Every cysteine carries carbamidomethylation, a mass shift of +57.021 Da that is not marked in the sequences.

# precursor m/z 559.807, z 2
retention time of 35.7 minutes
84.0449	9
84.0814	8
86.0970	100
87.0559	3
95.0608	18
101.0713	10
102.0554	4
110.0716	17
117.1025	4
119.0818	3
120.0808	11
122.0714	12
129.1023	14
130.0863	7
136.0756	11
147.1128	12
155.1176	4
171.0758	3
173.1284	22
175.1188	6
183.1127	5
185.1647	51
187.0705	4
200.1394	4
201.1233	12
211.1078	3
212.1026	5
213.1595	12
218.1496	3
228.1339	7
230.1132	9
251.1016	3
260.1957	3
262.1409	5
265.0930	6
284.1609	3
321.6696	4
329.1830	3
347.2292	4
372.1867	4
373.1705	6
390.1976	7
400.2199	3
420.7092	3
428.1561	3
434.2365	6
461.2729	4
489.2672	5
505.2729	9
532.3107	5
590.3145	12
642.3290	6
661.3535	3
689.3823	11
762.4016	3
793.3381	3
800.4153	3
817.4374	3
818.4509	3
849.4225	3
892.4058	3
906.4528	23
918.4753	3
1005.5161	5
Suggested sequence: IVGSTEANSLK
Confidence: near certain, 99%
Modifications: none; Backbone bonds with an ion: 10 of 10; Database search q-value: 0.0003; Precursor neutral mass: 1117.599 Da; Order taken from the database: none
Peak labels:
84.0449	9 (immonium E-H2O)
84.0814	8 (immonium K-NH3)
86.0970	100 (immonium L/I)
87.0559	3 (immonium N)
95.0608	18 (?)
101.0713	10 (?)
102.0554	4 (immonium E)
110.0716	17 (?)
117.1025	4 (?)
119.0818	3 (?)
120.0808	11 (?)
122.0714	12 (?)
129.1023	14 (y1-H2O)
130.0863	7 (y1-NH3)
136.0756	11 (?)
147.1128	12 (y1)
155.1176	4 (?)
171.0758	3 (?)
173.1284	22 (int SL-CO)
175.1188	6 (?)
183.1127	5 (int SL-H2O)
185.1647	51 (a2)
187.0705	4 (?)
200.1394	4 (?)
201.1233	12 (int SL)
211.1078	3 (?)
212.1026	5 (?)
213.1595	12 (b2)
218.1496	3 (?)
228.1339	7 (?)
230.1132	9 (?)
251.1016	3 (?)
260.1957	3 (y2)
262.1409	5 (?)
265.0930	6 (?)
284.1609	3 (?)
321.6696	4 (?)
329.1830	3 (?)
347.2292	4 (y3)
372.1867	4 (?)
373.1705	6 (?)
390.1976	7 (?)
400.2199	3 (?)
420.7092	3 (?)
428.1561	3 (?)
434.2365	6 (?)
461.2729	4 (y4)
489.2672	5 (?)
505.2729	9 (?)
532.3107	5 (y5)
590.3145	12 (?)
642.3290	6 (?)
661.3535	3 (y6)
689.3823	11 (?)
762.4016	3 (y7)
793.3381	3 (?)
800.4153	3 (?)
817.4374	3 (?)
818.4509	3 (?)
849.4225	3 (y8)
892.4058	3 (?)
906.4528	23 (y9)
918.4753	3 (?)
1005.5161	5 (y10)

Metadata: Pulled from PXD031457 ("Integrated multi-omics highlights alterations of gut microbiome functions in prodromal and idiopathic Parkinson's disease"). Sample details: organism: human gut metagenome; material: feces. Proteins were digested with trypsin. Instrument of acquisition: Q Exactive HF.